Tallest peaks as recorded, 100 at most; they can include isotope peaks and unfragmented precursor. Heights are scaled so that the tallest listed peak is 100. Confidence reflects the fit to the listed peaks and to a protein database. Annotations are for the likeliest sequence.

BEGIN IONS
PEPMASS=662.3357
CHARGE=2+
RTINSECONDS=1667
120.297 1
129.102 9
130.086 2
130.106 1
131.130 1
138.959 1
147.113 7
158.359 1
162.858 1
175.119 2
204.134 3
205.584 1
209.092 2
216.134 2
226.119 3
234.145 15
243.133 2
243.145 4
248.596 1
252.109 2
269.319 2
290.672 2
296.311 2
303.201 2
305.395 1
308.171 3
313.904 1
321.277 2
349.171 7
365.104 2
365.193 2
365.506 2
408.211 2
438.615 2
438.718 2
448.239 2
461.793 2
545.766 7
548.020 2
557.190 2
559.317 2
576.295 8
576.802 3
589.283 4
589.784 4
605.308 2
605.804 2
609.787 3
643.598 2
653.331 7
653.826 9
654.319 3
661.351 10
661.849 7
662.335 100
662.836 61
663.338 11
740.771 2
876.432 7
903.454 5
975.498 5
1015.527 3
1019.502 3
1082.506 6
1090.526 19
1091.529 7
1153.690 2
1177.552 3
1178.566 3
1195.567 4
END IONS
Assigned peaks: 147.11 y1, 234.15 y2, 349.17 y3, 448.24 y4, 252.11 b2, 408.21 b3, 876.43 b7, 438.72 b7(2+), 975.50 b8, 1090.53 b9, 545.77 b9(2+), 1177.55 b10, 589.28 b10(2+), 129.10 y1-H2O, 130.09 y1-NH3, 216.13 y2-H2O, 365.19 b6-H2O(2+), 653.33 parent-H2O(2+), 653.83 parent-NH3(2+), 662.34 parent(2+), 243.13 internal EI, 130.11 y1-H2O 13C, 589.78 b10(2+) 13C, 662.84 parent(2+) 13C, 663.34 parent(2+) 13C2, 1091.53 b9 13C, 1178.57 b10 13C
Top candidate: HNRPEIEVDSK 99%
PTMs: none
Monoisotopic mass: 1322.6579 Da
Error: -0.8 ppm
Intensity explained: 72%
Bond coverage: 6 of 10
Protein: Actin-related protein 2/3 complex subunit 4 (ARC19, A0A1D8PRU4)
Observed mass: 1322.657 Da
Residues the ladder does not order: H1-N2, P4-E7

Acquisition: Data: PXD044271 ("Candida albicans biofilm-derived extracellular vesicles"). Derived from Candida albicans. The sample: strain: SC5314; material: biofilm-derived extracellular vesicles; medium: RPMI 1640 with HEPES; time: 48 h biofilm growth. The proteins were cleaved with trypsin. These spectra were measured on Q Exactive HF.